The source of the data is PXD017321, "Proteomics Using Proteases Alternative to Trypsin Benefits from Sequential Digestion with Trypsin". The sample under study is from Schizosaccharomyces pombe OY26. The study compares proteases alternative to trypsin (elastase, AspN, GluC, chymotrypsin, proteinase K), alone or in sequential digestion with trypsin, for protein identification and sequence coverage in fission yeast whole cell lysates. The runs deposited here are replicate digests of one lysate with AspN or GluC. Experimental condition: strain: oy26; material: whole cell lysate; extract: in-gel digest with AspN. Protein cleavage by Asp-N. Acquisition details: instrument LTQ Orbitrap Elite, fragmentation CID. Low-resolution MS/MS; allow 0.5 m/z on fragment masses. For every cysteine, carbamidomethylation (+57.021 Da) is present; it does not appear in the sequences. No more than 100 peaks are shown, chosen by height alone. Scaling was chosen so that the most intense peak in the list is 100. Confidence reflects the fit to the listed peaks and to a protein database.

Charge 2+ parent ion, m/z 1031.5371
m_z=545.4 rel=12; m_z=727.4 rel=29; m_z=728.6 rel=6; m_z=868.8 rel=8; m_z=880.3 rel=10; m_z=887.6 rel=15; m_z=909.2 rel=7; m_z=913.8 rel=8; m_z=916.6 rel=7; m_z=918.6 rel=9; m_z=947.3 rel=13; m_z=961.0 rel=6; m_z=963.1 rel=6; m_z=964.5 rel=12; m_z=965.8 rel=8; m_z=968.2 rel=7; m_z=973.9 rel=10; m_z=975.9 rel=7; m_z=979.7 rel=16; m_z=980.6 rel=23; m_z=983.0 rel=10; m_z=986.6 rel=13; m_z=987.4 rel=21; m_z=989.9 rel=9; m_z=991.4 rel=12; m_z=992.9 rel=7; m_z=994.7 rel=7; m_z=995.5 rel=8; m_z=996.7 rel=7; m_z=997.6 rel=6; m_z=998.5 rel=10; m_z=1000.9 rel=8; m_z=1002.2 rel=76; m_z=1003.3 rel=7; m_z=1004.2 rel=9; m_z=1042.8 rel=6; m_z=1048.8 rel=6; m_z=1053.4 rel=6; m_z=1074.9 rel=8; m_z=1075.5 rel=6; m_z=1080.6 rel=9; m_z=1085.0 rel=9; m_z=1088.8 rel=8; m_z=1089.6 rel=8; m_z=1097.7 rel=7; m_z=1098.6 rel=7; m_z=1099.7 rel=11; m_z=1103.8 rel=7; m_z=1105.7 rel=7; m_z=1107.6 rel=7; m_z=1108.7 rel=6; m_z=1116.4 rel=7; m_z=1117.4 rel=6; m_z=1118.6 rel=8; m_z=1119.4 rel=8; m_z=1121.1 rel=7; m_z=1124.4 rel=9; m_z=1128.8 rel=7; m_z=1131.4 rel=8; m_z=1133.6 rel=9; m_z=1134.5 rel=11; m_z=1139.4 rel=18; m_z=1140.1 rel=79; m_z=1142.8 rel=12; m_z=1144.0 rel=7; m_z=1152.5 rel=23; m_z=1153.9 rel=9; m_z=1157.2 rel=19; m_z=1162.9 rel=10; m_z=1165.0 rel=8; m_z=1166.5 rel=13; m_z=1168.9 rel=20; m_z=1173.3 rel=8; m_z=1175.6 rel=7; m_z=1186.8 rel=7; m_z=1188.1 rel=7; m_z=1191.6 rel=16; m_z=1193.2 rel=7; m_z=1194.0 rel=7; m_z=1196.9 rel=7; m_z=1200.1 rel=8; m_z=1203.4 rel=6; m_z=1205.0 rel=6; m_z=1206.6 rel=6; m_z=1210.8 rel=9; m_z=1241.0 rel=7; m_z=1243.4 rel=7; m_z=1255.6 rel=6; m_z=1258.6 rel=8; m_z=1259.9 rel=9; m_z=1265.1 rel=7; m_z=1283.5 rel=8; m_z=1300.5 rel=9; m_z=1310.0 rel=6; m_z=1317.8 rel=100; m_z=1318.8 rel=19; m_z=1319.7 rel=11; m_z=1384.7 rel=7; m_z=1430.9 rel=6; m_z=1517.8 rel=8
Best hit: DVMQASIPSFVENVRVASL
Reliability: 99%
Lower-ranked matches: none close
Calculated mass: 2061.0565 Da; Mass error: +1.5 ppm; Matched intensity: 19%; Bond coverage: 6 of 18; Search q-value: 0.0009; Protein's organism: Schizosaccharomyces pombe; Observed mass: 2061.060 Da; Residues the ladder does not order: D1-S6, P8-S9, E12-V14, R15-L19
Assignments: 887.6 (y8), 986.6 (y9), 1133.6 (y10), 1317.8 (y12), 1430.9 (y13), 1175.6 (b11), 1517.8 (b14), 727.4 (b7-H2O), 545.4 (y5 or b5), 1318.8 (y12 isotope)